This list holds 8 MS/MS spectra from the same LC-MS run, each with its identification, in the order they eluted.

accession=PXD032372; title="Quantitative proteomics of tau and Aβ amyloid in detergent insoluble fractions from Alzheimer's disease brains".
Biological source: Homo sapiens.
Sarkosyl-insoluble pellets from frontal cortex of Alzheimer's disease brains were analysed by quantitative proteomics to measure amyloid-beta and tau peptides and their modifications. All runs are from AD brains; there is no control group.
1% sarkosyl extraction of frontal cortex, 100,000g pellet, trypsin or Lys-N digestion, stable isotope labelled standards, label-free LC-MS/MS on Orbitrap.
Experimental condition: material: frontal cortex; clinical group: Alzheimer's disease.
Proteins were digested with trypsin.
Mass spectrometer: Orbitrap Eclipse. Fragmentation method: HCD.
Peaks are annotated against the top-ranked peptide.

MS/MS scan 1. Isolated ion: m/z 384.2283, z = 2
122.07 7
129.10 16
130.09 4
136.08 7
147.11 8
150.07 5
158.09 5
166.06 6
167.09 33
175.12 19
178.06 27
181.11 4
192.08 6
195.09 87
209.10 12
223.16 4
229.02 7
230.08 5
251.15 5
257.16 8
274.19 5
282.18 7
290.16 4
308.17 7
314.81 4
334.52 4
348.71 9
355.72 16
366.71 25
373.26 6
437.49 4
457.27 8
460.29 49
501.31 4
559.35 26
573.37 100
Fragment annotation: [(175.12, "y1 +R"), (274.19, "y2 +V"), (373.26, "y3 +V"), (460.29, "y4 +S"), (573.37, "y5 +L"), (355.72, "y6^2 +H"), (195.09, "b2 +GH"), (308.17, "b3 +L"), (158.09, "y1-NH3"), (257.16, "y2-NH3"), (290.16, "b3-H2O"), (167.09, "a2"), (223.16, "internal-HL-CO"), (251.15, "internal-HL")]
Leading candidate: GHLSVVR
Assignment confidence: very strong
Close rivals: none
Order not shown by the fragments: none

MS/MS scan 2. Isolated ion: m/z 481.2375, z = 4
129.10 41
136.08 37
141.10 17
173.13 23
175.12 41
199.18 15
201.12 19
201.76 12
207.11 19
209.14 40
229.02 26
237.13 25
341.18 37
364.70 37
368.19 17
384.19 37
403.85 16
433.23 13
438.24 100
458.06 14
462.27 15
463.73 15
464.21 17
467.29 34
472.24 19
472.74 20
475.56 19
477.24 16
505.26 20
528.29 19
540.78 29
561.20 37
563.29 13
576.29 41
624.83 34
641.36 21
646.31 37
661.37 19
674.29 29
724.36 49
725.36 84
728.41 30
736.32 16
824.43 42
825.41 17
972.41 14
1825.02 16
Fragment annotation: [(175.12, "y1 +R"), (528.29, "y4 +QQP"), (641.36, "y5 +L"), (433.23, "y7^2 +SH"), (505.26, "y9^2 +GS"), (540.78, "y10^2 +A"), (576.29, "y11^2 +A"), (624.83, "y12^2 +P"), (561.20, "b4"), (674.29, "b5 +L"), (384.19, "internal-PAAGS")]
Leading candidate: ERDC[Carbamidomethyl]LPAAGSSHLQQPR
Assignment confidence: very strong
Close rivals: none
Order not shown by the fragments: E1-C4, G9-S10, S11-H12, Q14-P16

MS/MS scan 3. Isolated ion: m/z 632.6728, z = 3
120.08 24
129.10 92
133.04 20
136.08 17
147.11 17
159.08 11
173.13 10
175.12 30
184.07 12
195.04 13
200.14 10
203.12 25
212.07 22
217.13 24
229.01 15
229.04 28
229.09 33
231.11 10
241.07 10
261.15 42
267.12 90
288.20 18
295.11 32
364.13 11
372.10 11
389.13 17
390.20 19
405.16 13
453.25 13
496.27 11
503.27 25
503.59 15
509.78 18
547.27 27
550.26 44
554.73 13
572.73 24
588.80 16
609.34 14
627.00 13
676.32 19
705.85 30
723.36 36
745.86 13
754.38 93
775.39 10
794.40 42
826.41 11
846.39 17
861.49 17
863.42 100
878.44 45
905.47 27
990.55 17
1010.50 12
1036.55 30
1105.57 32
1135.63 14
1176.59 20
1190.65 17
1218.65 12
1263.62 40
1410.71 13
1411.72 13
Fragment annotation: [(175.12, "y1 +R"), (550.26, "y4 +PYD"), (905.47, "y8"), (453.25, "y8^2"), (509.78, "y9^2 +L"), (609.34, "b6"), (878.44, "b9 +PGD"), (496.27, "b10^2 +L"), (1105.57, "b12 +GG"), (1218.65, "b13 +L"), (267.12, "y4-NH3^2"), (826.41, "y16-NH3^2"), (200.14, "a2"), (1190.65, "a13"), (627.00, "prec-NH3^3"), (136.08, "Imm-Y")]
Leading candidate: NIRPAGPGDLGGLKPYDR
Assignment confidence: strong
Close rivals: none
Order not shown by the fragments: N1-G6, P7-D9, P15-D17

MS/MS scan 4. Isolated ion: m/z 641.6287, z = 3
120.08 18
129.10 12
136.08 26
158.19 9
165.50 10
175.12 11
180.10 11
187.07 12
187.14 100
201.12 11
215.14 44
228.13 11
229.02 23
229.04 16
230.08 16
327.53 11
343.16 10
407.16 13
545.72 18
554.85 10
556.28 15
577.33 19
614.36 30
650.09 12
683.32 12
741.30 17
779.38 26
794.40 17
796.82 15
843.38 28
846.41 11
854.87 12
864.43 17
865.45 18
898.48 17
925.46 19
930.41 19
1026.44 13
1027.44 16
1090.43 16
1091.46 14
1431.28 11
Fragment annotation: [(175.12, "y1 +R"), (843.38, "y7"), (930.41, "y8 +S"), (1090.43, "y9 +C[Carbamidomethyl]"), (545.72, "y9^2"), (741.30, "y12^2 +DYI"), (854.87, "y14^2 +VQ"), (215.14, "b2 +TI"), (779.38, "y7-CH4SO"), (1026.44, "y9-CH4SO"), (796.82, "y13-NH3^2"), (187.14, "a2"), (407.16, "internal-QDY"), (136.08, "Imm-Y"), (1027.44, "y9-CH4SO isotope")]
Leading candidate: TIVQDYIC[Carbamidomethyl]SPHAESM[Oxidation]R
Assignment confidence: strong
Close rivals: none
Order not shown by the fragments: T1-I2, V3-Q4, D5-I7, P10-M15

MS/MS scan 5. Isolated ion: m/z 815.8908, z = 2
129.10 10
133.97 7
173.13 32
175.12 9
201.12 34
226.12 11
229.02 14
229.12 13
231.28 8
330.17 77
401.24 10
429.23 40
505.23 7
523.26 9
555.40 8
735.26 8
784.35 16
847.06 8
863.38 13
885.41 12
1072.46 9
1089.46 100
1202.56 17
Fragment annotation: [(863.38, "y8"), (1089.46, "y10 +PE"), (1202.56, "y11 +I"), (201.12, "b2 +SL"), (330.17, "b3 +E"), (429.23, "b4 +V"), (173.13, "a2"), (401.24, "a4"), (229.12, "internal-EV")]
Leading candidate: SLEVIPEKANDETGE
Assignment confidence: strong
Close rivals: none
Order not shown by the fragments: S1-L2, P6-E7, K8-E15

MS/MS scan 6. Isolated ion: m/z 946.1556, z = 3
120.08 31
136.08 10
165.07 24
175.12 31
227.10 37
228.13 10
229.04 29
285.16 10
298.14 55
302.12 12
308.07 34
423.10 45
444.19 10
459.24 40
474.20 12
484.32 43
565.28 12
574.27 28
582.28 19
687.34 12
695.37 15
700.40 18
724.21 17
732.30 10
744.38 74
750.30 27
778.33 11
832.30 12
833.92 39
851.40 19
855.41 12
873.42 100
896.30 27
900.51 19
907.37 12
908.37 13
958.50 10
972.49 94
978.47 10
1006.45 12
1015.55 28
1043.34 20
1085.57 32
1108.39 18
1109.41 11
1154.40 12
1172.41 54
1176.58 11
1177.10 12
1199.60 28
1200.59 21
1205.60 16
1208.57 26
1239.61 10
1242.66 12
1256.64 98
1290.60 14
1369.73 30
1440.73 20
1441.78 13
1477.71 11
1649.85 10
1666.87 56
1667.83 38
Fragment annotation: [(175.12, "y1 +R"), (484.32, "y4 +PVL"), (700.40, "y6 +TD"), (900.51, "y8 +SI"), (1015.55, "y9 +D"), (1242.66, "y11 +NL"), (958.50, "b8"), (1205.60, "b10-NH3"), (1477.71, "b13-H2O"), (120.08, "Imm-F"), (136.08, "Imm-Y")]
Leading candidate: ALNVFHYLTYEGSVNLDSITDPVLR
Assignment confidence: strong
Close rivals: none
Order not shown by the fragments: A1-L8, T9-V14, N15-L16, S18-I19, T20-D21, P22-L24
Looks chimeric with: M[Oxidation]C[Carbamidomethyl]DPGM[Oxidation]TAFEPEALGNLVEGLDFHR (3+), giving b2 308.07, b3 423.10, y3 459.24, y4 574.27, b6 724.21, y6 744.38, y7 873.42, b8 896.30, y8 972.49, y9 1085.57, b10 1172.41, y10 1199.60, y11 1256.64

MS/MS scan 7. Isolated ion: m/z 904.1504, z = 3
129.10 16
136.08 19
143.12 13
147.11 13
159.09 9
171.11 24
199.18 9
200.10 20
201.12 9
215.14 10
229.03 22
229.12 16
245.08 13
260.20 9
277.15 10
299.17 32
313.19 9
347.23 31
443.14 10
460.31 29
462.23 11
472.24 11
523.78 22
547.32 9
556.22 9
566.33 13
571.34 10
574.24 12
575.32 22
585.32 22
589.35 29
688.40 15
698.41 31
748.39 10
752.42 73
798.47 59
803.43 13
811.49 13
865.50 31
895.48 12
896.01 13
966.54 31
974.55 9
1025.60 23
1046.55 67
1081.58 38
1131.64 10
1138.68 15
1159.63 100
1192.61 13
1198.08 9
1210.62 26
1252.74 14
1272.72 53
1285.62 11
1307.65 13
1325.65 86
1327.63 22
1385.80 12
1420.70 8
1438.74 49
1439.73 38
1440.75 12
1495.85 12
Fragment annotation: [(147.11, "y1 +K"), (260.20, "y2 +L"), (347.23, "y3 +S"), (460.31, "y4 +L"), (589.35, "y5 +E"), (752.42, "y6 +Y"), (865.50, "y7 +L"), (966.54, "y8 +T"), (1081.58, "y9 +D"), (1210.62, "y10 +E"), (1325.65, "y11 +D"), (1438.74, "y12 +I"), (171.11, "b2 +VA"), (299.17, "b3 +Q"), (462.23, "b4 +Y"), (575.32, "b5 +L"), (688.40, "b6 +L"), (803.43, "b7 +D"), (1046.55, "b9 +KD"), (523.78, "b9^2"), (1159.63, "b10 +L"), (1272.72, "b11 +I"), (1385.80, "b12 +I"), (129.10, "y1-H2O"), (571.34, "y5-H2O"), (1192.61, "y10-H2O"), (1307.65, "y11-H2O"), (1420.70, "y12-H2O"), (143.12, "a2"), (547.32, "a5"), (1131.64, "a10"), (201.12, "internal-LS"), (215.14, "internal-TL"), (229.12, "internal-LD"), (245.08, "internal-DE"), (277.15, "internal-YL"), (472.24, "internal-LDKD"), (136.08, "Imm-Y")]
Leading candidate: VAQYLLDKDLIIDEDTLYELSLK
Assignment confidence: very strong
Close rivals: none
Order not shown by the fragments: V1-A2, K8-D9
Looks chimeric with: QAIGWNINIPALLQEK (2+), giving b2 200.10, b3 313.19, y7 798.47, y9 1025.60, y10 1138.68

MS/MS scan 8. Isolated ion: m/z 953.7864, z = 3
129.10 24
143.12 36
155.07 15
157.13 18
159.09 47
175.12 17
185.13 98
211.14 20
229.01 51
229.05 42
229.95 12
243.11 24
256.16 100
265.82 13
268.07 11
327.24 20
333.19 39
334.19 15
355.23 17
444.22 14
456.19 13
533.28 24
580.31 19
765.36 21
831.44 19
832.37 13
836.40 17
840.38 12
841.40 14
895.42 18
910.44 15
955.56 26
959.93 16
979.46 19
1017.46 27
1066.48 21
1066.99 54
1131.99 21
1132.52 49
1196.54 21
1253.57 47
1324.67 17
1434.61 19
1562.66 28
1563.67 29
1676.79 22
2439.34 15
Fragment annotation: [(333.19, "y2 +WK"), (533.28, "y4 +AE"), (765.36, "y6 +TM"), (836.40, "y7 +A"), (1562.66, "y14"), (1066.48, "y19^2"), (1131.99, "y20^2 +M"), (185.13, "b2 +LA"), (256.16, "b3 +A"), (355.23, "b4 +V"), (129.10, "y1-H2O"), (444.22, "y3-H2O"), (580.31, "b6-NH3"), (157.13, "a2"), (327.24, "a4"), (159.09, "Imm-W"), (1563.67, "y14 isotope")]
Leading candidate: LAAVNQMVDELIEC[Carbamidomethyl]GHTAAATMAEWK
Assignment confidence: strong
Close rivals: none
Order not shown by the fragments: L1-A2, N5-Q6, V8-I12, E13-A19, T21-M22, A23-E24, W25-K26